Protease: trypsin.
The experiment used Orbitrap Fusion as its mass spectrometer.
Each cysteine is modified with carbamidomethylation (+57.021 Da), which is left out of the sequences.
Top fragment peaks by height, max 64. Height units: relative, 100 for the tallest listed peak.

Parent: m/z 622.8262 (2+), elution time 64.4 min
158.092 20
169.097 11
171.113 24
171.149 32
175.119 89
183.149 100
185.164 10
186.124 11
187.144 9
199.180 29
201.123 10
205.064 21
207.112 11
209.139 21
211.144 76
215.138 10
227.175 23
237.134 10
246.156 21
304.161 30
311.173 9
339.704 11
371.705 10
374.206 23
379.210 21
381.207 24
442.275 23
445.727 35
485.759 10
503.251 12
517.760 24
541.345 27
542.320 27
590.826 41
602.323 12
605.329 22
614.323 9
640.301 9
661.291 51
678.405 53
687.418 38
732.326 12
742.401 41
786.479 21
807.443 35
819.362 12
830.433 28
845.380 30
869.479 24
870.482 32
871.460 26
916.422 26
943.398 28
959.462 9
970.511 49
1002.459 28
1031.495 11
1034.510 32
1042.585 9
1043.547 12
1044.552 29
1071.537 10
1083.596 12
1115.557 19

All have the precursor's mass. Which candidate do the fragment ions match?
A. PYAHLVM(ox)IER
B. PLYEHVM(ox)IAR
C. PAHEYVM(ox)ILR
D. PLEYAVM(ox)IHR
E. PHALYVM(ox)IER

Best fit: B

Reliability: confident
Annotation:
158.092: y1-NH3
175.119: y1
183.149: a2
211.144: b2
246.156: y2
339.704: y6-CH4SO++
371.705: y6++
374.206: b3
442.275: y4-CH4SO
485.759: y8-CH4SO++
503.251: b4
517.760: y8++
541.345: y5-CH4SO
590.826: precursor-CH4SO++
640.301: b5
678.405: y6-CH4SO
742.401: y6
807.443: y7-CH4SO
970.511: y8-CH4SO
1034.510: y8
1083.596: y9-CH4SO
Another precursor seems to contribute: DYHGSTLAAMSAGGQDER, 3+, precursor 622.61. Ions: y2 304.161, y6 661.291, y7 732.326, y8 819.362, b8 845.380